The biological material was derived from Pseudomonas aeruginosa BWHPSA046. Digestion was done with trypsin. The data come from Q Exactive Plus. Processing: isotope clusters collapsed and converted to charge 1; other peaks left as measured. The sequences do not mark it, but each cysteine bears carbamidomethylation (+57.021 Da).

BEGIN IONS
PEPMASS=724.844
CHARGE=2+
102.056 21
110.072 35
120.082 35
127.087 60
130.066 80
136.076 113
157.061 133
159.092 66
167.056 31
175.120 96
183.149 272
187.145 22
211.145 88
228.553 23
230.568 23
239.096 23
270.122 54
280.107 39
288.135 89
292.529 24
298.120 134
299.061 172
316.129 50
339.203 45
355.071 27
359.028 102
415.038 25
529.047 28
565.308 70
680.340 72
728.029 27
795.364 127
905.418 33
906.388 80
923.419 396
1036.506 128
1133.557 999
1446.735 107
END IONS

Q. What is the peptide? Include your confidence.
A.
1. EWPIQDDYVQR, 99%

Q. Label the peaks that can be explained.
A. 102.056 = a1, 136.076 = Y immonium, 159.092 = W immonium, 175.120 = y1, 183.149 = internal PI-28, 211.145 = internal PI, 288.135 = a2, 298.120 = b2-18, 316.129 = b2, 339.203 = internal PIQ, 565.308 = y4, 680.340 = y5, 795.364 = y6, 905.418 = y7-18, 906.388 = y7-17, 923.419 = y7, 1036.506 = y8, 1133.557 = y9

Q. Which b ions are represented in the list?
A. b2.

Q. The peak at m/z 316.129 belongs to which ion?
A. The signal at m/z 316.129 is annotated b2: the first 2 residues (EW), charge 1+.